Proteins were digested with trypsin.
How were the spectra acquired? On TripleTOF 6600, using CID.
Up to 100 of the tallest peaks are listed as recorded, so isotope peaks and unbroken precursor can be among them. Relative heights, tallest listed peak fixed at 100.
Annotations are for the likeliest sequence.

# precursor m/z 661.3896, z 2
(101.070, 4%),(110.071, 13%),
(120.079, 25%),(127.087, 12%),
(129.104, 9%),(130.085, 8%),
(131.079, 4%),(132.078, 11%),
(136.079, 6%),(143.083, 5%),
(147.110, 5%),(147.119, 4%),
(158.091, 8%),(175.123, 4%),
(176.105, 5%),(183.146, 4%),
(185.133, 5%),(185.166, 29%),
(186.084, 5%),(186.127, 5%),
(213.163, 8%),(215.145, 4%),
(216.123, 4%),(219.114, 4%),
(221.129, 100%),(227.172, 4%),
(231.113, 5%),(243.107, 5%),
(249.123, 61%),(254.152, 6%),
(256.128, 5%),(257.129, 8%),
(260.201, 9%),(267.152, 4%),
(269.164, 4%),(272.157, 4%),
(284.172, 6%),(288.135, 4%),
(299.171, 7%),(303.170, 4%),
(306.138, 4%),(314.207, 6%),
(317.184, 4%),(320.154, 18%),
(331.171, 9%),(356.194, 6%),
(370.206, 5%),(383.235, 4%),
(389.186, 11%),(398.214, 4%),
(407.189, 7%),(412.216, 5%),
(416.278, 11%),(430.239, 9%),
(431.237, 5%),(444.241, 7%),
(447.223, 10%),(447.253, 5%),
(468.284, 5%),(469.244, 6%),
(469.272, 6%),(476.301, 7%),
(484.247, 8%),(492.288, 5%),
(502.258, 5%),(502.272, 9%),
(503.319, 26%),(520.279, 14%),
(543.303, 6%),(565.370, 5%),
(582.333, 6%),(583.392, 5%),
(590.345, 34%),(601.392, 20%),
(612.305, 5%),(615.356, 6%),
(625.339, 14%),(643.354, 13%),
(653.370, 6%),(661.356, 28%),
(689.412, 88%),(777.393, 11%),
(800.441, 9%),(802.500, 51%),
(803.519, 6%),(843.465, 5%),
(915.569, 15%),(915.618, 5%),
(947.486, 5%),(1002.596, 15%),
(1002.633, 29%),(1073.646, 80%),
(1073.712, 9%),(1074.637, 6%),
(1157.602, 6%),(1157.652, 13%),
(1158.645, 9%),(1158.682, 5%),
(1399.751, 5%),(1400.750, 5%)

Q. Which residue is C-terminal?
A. Lysine (K).

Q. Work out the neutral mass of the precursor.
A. Result 1320.765 Da; calc: (m/z − 1.00728) × 2.

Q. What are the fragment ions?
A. a2 = 221.129, y7 = 689.412, y11 = 1073.646, b2 = 249.123, y8 = 802.500, y6 = 590.345, y10 = 1002.633, y5 = 503.319, F immonium = 120.079, b3 = 320.154, y9 = 915.569, b5 = 520.279, b12-H2O = 1157.652, b4-H2O = 389.186, y4 = 416.278, y2 = 260.201, b5-H2O = 502.272, b12-H2O M+1 = 1158.645, y1-NH3 = 130.085, b4 = 407.189, internal SLI = 314.207, b6-H2O = 615.356, y1 = 147.110, b2-H2O = 231.113

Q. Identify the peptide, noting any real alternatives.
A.
1. TFASLIVSSGVIK - 0.99

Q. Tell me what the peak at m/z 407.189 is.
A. m/z 407.189: b4, the first 4 residues (TFAS), charge 1+.

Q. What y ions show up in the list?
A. y1, y2, y4, y5, y6, y7, y8, y9, y10 and y11.